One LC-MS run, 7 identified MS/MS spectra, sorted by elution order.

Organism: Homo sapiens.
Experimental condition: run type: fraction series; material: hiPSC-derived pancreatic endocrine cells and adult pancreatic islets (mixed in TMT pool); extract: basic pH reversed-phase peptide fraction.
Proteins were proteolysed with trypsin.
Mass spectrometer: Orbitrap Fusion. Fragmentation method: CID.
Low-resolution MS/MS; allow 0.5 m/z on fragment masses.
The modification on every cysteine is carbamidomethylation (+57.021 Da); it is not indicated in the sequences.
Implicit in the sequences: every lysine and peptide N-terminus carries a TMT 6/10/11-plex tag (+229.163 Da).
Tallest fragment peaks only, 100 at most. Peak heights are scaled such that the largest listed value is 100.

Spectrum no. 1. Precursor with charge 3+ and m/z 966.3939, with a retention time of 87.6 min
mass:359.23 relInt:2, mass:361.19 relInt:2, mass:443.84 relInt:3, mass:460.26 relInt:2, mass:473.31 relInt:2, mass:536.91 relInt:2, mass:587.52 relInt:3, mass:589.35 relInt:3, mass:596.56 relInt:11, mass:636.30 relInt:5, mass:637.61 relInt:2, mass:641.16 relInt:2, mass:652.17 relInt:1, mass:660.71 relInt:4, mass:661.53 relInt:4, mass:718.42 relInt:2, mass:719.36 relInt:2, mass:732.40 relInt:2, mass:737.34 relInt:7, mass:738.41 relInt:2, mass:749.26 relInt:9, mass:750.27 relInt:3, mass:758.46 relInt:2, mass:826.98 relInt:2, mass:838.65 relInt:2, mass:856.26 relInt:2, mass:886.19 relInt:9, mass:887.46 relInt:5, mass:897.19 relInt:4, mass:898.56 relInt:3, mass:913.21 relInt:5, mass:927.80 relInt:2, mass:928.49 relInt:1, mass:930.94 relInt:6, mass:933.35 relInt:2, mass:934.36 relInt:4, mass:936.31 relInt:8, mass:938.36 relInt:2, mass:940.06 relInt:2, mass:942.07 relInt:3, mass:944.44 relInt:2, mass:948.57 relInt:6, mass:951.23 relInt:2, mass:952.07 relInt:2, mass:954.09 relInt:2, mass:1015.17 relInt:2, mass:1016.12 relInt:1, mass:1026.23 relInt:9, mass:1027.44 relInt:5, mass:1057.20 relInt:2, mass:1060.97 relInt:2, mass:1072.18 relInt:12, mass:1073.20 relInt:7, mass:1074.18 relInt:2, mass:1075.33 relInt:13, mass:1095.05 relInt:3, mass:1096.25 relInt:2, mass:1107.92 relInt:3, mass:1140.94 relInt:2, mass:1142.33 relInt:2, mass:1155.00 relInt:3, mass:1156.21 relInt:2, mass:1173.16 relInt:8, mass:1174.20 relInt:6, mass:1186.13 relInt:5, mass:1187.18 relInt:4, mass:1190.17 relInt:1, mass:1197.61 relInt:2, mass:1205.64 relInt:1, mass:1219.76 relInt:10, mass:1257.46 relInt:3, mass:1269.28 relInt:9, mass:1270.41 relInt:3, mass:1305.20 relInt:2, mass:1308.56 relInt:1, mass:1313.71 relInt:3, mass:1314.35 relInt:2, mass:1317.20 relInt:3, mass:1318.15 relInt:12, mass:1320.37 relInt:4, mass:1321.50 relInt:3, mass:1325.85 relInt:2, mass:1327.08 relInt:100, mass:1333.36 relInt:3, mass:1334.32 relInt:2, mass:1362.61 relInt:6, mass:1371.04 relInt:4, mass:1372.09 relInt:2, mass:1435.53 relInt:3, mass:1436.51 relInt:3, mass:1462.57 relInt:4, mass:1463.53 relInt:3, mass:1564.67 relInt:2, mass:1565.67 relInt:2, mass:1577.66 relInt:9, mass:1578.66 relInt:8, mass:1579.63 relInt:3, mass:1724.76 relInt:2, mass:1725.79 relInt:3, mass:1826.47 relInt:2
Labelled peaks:
m/z 749.26: y6
m/z 886.19: y7
m/z 1015.17: y8
m/z 1072.18: y9
m/z 1320.37: y11
m/z 660.71: y11^2
m/z 1435.53: y12
m/z 718.42: y12^2
m/z 936.31: y15^2
m/z 636.30: b4
m/z 737.34: b5
m/z 897.19: b6
m/z 1026.23: b7
m/z 1186.13: b8
m/z 1333.36: b9
m/z 1462.57: b10
m/z 1577.66: b11
m/z 913.21: b13^2
m/z 1075.33: b16^2
m/z 1155.00: b17^2
m/z 1219.76: b18^2
m/z 1269.28: b19^2
m/z 738.41: b5 iso1
m/z 750.27: y6 iso1
m/z 1016.12: y8 iso1
m/z 1073.20: y9 iso1
m/z 1187.18: b8 iso1
m/z 1321.50: y11 iso1
m/z 1334.32: b9 iso1
m/z 1436.51: y12 iso1
m/z 1463.53: b10 iso1
m/z 1578.66: b11 iso1
Top candidate: EGGYTCECFEDFTGEHCEVDAR - confident
Modifications: only the fixed ones; Formula: C117[13C]4H174N31[15N]O45S3; Calculated mass: 2896.1577 Da; Mass error: +0.7 ppm; Bond coverage: 15 of 21

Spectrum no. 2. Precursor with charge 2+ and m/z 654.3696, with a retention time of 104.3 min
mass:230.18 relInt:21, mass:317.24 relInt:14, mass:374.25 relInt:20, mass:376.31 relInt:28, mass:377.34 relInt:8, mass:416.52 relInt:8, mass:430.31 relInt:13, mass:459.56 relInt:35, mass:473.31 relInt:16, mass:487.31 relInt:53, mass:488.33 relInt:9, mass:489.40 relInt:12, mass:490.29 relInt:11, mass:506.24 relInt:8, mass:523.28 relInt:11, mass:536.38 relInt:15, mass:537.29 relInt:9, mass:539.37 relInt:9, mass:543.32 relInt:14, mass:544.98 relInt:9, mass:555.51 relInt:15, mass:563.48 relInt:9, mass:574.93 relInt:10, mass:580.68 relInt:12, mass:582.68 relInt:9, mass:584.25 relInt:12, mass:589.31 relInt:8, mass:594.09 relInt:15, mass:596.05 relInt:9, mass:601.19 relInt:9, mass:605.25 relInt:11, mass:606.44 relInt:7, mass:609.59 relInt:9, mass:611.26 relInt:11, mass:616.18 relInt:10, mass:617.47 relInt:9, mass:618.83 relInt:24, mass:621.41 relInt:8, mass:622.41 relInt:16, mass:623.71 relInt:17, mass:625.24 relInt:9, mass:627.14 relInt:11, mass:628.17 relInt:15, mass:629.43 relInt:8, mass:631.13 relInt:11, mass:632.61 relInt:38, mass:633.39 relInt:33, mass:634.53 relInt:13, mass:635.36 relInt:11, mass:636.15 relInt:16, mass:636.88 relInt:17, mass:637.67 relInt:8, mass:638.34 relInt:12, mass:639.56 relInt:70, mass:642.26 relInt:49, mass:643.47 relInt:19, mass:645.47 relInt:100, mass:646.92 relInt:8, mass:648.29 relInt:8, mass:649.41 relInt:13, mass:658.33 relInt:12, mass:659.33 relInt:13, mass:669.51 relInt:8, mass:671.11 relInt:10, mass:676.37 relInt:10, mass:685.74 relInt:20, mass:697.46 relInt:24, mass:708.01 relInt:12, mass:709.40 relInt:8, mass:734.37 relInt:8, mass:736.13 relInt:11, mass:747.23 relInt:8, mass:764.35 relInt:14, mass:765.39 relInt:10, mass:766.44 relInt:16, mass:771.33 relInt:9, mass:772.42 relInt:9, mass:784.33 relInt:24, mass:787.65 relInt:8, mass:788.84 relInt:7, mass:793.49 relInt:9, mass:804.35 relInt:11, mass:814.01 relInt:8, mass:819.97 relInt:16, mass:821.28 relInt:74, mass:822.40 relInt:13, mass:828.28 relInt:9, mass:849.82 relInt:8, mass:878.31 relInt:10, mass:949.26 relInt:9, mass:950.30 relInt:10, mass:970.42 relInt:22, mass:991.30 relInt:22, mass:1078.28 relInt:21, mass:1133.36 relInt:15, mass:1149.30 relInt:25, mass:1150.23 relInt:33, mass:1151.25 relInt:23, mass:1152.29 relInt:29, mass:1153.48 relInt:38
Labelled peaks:
m/z 611.26: y4
m/z 821.28: y6
m/z 991.30: y8
m/z 317.24: b1
m/z 374.25: b2
m/z 487.31: b3
m/z 584.25: b4
m/z 697.46: b5
m/z 784.33: b6
m/z 970.42: b7
m/z 1133.36: b8
m/z 506.24: y3-H2O
m/z 766.44: b6-H2O
m/z 669.51: a5
m/z 645.47: prec-H2O^2
m/z 488.33: b3 iso1
m/z 822.40: y6 iso1
Top candidate: SGIPISWYR - confident
Modifications: only the fixed ones; Formula: C59[13C]4H95N14[15N]O15; Calculated mass: 1306.7237 Da; Mass error: +0.8 ppm; Bond coverage: 8 of 8

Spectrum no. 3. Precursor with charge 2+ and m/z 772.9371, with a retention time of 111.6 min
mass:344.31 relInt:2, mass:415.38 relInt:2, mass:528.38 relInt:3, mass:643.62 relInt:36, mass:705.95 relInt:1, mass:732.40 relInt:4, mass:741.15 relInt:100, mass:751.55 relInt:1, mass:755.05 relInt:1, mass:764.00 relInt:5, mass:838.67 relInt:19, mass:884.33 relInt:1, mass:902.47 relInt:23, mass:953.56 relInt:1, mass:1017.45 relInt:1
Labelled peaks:
m/z 902.47: y8
m/z 344.31: b1
m/z 415.38: b2
m/z 528.38: b3
m/z 643.62: b4
m/z 764.00: prec-H2O^2
Top candidate: NALDPM[+15.9949]SVLLAR - fairly confident
Modifications: oxidation on M6; Formula: C64[13C]4H118N17[15N]O20S; Calculated mass: 1543.8595 Da; Mass error: +0.1 ppm; Bond coverage: 4 of 11

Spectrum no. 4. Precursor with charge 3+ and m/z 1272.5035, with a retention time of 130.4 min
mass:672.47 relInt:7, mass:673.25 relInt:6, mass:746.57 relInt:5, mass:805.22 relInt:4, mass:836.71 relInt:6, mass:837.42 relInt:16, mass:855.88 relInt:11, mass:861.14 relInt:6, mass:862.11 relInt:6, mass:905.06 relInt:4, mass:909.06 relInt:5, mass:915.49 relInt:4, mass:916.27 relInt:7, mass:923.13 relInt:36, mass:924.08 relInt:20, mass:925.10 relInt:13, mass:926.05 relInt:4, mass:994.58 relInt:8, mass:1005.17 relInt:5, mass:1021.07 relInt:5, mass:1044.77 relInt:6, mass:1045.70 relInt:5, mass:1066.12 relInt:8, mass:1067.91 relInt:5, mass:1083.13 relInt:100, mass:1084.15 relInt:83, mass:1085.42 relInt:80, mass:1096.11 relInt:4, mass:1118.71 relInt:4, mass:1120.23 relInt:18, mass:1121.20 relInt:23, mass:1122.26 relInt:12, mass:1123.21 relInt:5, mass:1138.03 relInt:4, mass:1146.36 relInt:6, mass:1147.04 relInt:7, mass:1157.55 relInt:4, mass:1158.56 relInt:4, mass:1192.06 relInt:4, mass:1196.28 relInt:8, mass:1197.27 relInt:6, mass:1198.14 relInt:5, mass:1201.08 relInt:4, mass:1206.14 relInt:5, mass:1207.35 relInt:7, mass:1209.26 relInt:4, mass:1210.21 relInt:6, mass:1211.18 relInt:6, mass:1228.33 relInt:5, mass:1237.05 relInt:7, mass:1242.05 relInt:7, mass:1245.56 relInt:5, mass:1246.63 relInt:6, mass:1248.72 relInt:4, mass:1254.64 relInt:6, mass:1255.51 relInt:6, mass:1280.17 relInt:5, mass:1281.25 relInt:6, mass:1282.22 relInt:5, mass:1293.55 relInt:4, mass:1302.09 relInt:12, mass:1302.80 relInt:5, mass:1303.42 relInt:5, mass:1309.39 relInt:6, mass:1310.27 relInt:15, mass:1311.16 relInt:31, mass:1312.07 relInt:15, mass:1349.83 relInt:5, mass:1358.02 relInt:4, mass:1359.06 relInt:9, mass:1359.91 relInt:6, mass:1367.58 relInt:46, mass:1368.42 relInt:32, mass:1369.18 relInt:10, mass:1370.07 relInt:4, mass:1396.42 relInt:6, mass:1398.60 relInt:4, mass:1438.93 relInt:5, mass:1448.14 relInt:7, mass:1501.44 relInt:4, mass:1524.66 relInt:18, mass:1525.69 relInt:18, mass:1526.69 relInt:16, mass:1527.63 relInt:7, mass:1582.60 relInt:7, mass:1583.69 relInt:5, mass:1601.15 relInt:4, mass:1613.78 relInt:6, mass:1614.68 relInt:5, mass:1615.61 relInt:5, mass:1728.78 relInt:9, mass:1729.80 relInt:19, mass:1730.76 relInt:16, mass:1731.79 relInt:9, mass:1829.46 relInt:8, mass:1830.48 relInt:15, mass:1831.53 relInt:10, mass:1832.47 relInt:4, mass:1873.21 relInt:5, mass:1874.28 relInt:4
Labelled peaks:
m/z 923.13: y7
m/z 1083.13: y8
m/z 1196.28: y9
m/z 1309.39: y10
m/z 861.14: b5
m/z 1120.23: b7
m/z 1829.46: b13
m/z 1310.27: b20^2
m/z 1066.12: b16^2 or y8-NH3
m/z 924.08: y7 iso1
m/z 1084.15: y8 iso1
m/z 1197.27: y9 iso1
Top candidate: CVENECVCDEGFTGEDCSELICPNDCFDR - confident
Modifications: only the fixed ones; Formula: C149[13C]4H232N41[15N]O60S6; Calculated mass: 3814.4823 Da; Mass error: +1.7 ppm; Bond coverage: 7 of 28

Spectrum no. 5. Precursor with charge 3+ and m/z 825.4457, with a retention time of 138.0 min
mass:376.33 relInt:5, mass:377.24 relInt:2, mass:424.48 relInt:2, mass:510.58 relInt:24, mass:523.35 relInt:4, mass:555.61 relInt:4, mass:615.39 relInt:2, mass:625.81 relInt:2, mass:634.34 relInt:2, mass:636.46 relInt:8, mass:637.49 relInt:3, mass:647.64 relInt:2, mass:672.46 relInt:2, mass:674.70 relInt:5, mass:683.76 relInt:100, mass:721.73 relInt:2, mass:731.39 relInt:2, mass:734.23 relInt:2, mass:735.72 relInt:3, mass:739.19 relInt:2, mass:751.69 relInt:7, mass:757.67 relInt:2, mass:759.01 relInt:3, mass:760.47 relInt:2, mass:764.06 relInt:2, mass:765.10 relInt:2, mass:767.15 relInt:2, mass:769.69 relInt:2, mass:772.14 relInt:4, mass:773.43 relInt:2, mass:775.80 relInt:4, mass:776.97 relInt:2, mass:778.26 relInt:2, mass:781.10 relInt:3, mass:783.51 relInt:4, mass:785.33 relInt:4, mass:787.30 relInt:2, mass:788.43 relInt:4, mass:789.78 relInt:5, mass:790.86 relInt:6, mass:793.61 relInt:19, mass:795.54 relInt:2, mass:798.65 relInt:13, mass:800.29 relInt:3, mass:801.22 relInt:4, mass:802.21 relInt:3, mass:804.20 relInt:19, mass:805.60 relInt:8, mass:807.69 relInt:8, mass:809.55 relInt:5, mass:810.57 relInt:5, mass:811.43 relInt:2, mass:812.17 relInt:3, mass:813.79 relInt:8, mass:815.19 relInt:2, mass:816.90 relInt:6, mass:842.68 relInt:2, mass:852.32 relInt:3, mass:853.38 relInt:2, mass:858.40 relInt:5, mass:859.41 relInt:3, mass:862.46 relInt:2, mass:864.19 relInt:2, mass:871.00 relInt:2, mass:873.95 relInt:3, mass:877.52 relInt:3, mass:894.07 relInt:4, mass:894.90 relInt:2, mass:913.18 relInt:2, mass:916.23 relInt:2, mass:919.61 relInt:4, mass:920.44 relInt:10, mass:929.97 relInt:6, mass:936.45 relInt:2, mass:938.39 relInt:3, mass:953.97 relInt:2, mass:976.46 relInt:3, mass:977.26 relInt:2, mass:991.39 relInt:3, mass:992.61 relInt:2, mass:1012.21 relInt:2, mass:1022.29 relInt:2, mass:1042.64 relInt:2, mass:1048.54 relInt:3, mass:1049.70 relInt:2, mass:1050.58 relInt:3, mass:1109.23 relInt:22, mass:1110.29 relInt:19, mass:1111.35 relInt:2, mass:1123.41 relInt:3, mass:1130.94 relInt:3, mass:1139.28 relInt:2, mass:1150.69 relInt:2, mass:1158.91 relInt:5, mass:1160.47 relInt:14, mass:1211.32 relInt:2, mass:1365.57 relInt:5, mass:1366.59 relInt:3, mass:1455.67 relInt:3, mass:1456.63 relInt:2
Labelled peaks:
m/z 523.35: y2
m/z 636.46: y3
m/z 1455.67: y11
m/z 510.58: b5^2
m/z 683.76: b9^2
m/z 812.17: b11^2
m/z 862.46: b12^2
m/z 920.44: b13^2
m/z 637.49: y3 iso1
m/z 1456.63: y11 iso1
Top candidate: FLKGDSSGDPCTDLFK - confident
Modifications: only the fixed ones; Formula: C102[13C]12H179N22[15N]3O33S; Calculated mass: 2473.3131 Da; Mass error: +0.9 ppm; Bond coverage: 6 of 15

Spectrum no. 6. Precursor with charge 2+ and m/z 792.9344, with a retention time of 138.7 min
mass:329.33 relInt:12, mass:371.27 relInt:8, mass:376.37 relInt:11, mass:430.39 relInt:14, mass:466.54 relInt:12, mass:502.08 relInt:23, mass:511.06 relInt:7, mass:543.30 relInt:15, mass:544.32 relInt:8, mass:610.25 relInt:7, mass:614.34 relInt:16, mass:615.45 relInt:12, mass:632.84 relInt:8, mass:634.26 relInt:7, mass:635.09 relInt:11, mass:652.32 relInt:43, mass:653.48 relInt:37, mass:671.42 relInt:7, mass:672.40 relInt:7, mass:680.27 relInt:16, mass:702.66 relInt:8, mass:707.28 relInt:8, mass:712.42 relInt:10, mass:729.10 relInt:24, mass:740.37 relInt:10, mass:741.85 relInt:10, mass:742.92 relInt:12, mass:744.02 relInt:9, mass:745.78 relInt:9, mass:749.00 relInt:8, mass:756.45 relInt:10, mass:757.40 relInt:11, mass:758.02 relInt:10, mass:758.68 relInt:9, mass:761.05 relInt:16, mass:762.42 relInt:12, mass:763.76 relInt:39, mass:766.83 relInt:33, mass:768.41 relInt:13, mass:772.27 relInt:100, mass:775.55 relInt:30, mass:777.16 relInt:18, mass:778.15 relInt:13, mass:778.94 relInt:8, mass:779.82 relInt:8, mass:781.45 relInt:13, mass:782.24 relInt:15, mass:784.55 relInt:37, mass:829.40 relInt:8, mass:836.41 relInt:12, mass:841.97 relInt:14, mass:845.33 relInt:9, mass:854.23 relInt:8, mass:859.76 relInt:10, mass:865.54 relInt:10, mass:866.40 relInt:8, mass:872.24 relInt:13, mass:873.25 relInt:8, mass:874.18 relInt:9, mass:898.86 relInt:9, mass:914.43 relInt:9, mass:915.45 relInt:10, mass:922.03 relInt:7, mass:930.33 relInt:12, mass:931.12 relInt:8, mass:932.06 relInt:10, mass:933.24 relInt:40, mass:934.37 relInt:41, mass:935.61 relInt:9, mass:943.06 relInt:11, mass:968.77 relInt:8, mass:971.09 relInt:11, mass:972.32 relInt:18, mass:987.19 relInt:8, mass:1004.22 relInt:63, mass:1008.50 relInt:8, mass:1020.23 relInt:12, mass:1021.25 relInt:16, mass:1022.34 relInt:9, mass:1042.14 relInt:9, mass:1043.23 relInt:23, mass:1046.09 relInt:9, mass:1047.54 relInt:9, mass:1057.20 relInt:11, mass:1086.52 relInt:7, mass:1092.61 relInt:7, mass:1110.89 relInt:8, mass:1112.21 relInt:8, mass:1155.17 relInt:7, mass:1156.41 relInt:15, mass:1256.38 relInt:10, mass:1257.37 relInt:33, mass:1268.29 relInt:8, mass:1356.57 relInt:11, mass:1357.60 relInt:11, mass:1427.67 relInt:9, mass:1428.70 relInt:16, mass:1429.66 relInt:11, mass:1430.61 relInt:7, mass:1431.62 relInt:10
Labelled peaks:
m/z 652.32: y5
m/z 914.43: y7
m/z 329.33: b1
m/z 543.30: b3
m/z 614.34: b4
m/z 671.42: b5
m/z 634.26: y5-H2O
m/z 915.45: b7-H2O
Top candidate: VTIAGFDLNSYR - fairly confident
Modifications: only the fixed ones; Formula: C69[13C]4H114N17[15N]O21; Calculated mass: 1583.8510 Da; Mass error: +2.0 ppm; Bond coverage: 5 of 11

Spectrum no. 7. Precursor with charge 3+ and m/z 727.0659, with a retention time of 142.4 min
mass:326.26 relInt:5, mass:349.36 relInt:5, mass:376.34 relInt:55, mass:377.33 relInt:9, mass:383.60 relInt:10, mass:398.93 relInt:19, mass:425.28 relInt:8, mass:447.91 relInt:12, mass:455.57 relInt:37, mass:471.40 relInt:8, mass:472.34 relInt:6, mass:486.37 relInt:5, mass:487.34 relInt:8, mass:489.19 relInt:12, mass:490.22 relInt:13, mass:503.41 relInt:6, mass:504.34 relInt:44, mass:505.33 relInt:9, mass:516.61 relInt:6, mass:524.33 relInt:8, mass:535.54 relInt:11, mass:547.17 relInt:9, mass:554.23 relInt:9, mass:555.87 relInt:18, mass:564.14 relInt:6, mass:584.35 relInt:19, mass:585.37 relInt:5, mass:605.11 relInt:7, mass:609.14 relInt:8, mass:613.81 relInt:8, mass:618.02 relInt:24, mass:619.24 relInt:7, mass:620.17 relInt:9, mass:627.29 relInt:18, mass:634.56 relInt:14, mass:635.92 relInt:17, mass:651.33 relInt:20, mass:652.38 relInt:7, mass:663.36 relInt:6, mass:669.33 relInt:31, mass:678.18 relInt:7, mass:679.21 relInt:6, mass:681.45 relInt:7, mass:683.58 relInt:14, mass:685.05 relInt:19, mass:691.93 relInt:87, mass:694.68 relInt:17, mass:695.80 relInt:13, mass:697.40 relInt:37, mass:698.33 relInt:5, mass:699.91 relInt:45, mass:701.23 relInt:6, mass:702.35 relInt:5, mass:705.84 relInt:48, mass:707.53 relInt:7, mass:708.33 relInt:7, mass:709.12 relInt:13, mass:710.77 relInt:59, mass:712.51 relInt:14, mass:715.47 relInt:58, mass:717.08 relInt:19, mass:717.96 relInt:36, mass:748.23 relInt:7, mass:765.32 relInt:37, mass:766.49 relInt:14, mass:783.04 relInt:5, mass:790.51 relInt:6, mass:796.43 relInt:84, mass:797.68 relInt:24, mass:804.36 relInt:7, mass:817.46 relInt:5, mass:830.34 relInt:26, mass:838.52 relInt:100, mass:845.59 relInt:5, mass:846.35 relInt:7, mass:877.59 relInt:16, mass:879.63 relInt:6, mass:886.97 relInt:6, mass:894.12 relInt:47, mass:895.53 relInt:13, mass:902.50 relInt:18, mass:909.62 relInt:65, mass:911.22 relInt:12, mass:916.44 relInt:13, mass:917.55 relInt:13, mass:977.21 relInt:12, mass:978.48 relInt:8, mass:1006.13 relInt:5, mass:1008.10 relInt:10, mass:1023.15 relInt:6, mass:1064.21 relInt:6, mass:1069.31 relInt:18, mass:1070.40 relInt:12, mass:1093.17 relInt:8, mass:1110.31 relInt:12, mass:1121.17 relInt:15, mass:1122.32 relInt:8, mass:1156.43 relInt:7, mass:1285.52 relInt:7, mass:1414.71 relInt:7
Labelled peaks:
m/z 376.34: y1
m/z 504.34: y2
m/z 651.33: y3
m/z 326.26: y3^2
m/z 765.32: y4
m/z 447.91: y5^2
m/z 555.87: y7^2
m/z 635.92: y8^2
m/z 471.40: b2
m/z 584.35: b3
m/z 697.40: b4
m/z 796.43: b5
m/z 398.93: b5^2
m/z 909.62: b6
m/z 535.54: b7^2
m/z 1414.71: b10
m/z 838.52: b12^2
m/z 486.37: y2-H2O
m/z 634.56: b9-H2O^2
m/z 902.50: b13^2 or y13-H2O^2
m/z 377.33: y1 iso1
m/z 505.33: y2 iso1
m/z 585.37: b3 iso1
m/z 652.38: y3 iso1
m/z 698.33: b4 iso1
m/z 766.49: y4 iso1
Top candidate: QLILVLCSEENM[+15.9949]QK - confident
Modifications: oxidation on M12; Formula: C88[13C]8H165N21[15N]2O29S2; Calculated mass: 2178.1794 Da; Mass error: -1.6 ppm; Bond coverage: 11 of 13